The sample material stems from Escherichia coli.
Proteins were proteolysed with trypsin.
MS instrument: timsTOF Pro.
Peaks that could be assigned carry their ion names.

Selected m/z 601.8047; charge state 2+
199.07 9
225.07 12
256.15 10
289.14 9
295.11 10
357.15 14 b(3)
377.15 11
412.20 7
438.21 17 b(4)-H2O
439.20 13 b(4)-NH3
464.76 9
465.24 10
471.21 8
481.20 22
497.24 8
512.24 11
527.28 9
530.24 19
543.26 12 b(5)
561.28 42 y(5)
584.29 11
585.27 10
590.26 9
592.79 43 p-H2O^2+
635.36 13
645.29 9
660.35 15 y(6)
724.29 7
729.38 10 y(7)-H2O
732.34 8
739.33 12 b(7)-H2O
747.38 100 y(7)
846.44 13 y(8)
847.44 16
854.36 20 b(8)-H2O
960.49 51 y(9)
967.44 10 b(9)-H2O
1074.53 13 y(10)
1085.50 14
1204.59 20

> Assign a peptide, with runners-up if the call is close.
QNNVSVDDIAK
Assignment confidence: very strong

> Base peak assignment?
The annotation at m/z 747.38 is y(7), which stands for the last 7 residues (SVDDIAK), charge 1+.